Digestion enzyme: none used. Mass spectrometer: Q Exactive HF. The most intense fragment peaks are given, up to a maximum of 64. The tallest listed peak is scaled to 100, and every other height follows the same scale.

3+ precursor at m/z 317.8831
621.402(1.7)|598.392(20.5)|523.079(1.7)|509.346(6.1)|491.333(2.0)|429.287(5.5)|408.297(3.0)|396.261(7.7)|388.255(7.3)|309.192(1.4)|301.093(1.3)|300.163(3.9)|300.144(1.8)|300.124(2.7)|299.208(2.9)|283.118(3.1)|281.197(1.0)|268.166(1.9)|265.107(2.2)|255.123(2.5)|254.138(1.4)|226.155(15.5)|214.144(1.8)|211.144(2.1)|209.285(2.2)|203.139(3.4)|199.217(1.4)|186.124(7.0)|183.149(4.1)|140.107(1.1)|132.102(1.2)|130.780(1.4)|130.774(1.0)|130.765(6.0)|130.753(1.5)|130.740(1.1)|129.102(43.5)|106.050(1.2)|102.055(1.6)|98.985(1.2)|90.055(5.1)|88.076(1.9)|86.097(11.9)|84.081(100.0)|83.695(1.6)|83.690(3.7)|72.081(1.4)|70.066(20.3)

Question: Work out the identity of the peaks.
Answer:
  70.066 P immonium
  84.081 K-NH3 immonium
  86.097 L/I immonium
  90.055 y1
  203.139 y2
  226.155 b2
  268.166 internal PIG
  299.208 internal IGK
  388.255 y4
  396.261 internal KPIG
  509.346 internal PIGKL
  598.392 y6
  621.402 b6

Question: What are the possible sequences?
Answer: KPKPIGKLA (99%)

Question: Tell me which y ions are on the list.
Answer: y1, y2, y4 and y6.

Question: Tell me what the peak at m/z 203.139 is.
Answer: m/z 203.139 is due to y2, that is, the last 2 residues (LA), charge 1+.

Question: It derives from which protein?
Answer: C-1-tetrahydrofolate synthase, cytoplasmic (MTHFD1, P11586), residues 327 to 335.

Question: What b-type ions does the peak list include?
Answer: b2 and b6.